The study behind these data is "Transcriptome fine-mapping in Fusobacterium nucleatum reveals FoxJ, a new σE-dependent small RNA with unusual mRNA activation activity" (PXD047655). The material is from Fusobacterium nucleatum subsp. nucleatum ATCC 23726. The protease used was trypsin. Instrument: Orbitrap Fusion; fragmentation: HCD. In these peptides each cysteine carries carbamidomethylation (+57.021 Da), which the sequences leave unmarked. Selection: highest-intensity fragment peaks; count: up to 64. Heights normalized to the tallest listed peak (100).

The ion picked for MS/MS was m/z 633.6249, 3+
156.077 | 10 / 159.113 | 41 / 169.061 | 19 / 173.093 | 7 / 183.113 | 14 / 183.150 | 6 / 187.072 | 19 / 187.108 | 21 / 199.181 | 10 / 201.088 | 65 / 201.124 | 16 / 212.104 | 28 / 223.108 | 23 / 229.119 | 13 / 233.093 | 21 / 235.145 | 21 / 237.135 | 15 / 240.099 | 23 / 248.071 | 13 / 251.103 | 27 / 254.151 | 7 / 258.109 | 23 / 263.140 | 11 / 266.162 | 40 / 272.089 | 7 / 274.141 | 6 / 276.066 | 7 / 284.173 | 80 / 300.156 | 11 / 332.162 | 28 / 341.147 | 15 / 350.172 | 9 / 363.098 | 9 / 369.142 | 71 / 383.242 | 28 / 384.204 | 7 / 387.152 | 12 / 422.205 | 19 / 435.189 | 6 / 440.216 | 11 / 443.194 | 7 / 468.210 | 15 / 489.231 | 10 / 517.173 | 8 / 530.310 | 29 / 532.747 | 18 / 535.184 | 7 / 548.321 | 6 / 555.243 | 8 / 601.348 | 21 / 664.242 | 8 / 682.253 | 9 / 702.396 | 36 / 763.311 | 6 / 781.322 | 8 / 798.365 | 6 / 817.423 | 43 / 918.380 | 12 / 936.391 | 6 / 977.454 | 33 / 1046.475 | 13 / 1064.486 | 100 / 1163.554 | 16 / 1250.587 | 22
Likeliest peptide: EGAEVYSVSCDTAFVHK (almost certain, 99%)
Modified residues: only the fixed ones | Monoisotopic mass: 1897.8516 Da | Precursor mass error: +0.7 ppm | Cleavages seen: 13 of 16 | From protein: Alkyl hydroperoxide reductase C (ahpC, D5RDF0) | Organism: Fusobacterium nucleatum | Precursor neutral mass: 1897.853 Da | Stretches of unproven order: E1-G2, V5-Y6, H16-K17
Fragment assignments:
159.113: int. SV-CO
169.061: b2-H2O
173.093: int. TA
187.072: b2
187.108: int. SV
201.088: int. AE
201.124: int. EV-CO
223.108: int. YS-CO
229.119: int. EV
233.093: int. YS-H2O
235.145: int. VY-CO
237.135: int. VH
240.099: b3-H2O
248.071: int. SC
251.103: int. YS
258.109: b3
263.140: int. VY
266.162: y2-H2O
274.141: int. SVS
276.066: int. CD
284.173: y2
300.156: int. AEV
332.162: int. VYS-H2O
350.172: int. VYS
363.098: int. SCD
369.142: b4-H2O
383.242: y3
384.204: int. FVH
387.152: b4
435.189: int. DTAF
468.210: b5-H2O
489.231: y8++
530.310: y4
532.747: y9++
601.348: y5
702.396: y6
817.423: y7
977.454: y8
1046.475: y9-H2O
1064.486: y9
1163.554: y10
1250.587: y11